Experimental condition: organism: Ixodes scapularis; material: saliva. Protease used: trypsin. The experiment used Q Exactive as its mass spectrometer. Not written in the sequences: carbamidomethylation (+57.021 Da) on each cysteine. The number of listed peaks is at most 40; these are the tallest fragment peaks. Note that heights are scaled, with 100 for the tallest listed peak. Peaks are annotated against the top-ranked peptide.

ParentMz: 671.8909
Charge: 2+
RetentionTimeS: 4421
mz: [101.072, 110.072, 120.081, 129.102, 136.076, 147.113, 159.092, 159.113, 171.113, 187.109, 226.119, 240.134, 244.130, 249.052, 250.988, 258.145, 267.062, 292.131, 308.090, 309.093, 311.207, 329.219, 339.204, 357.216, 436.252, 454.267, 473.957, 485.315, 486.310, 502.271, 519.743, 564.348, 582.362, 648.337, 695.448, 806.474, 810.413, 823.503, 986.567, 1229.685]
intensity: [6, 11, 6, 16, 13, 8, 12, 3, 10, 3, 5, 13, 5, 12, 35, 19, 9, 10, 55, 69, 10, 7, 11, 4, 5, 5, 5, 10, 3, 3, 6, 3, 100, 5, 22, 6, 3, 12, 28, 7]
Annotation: [(147.113, "y1 +K"), (582.362, "y5"), (695.448, "y6 +L"), (823.503, "y7 +Q"), (986.567, "y8 +Y"), (1229.685, "y11 +GSV"), (171.113, "b2 +IG"), (258.145, "b3 +S"), (357.216, "b4 +V"), (648.337, "b6 +YQ"), (129.102, "y1-H2O"), (806.474, "y7-NH3"), (240.134, "b3-H2O"), (339.204, "b4-H2O"), (502.271, "b5-H2O"), (329.219, "a4"), (159.113, "internal SV-CO"), (187.109, "internal SV"), (226.119, "internal GSV-H2O"), (244.130, "internal GSV"), (292.131, "internal YQ"), (436.252, "internal QLPP"), (101.072, "Imm-Q"), (136.076, "Imm-Y")]
Peptide candidates:
1. IGSVYQLPPLQK 0.99
Elemental formula: C63H103N15O17 | Error: +1.2 ppm | Intensity explained: 56% | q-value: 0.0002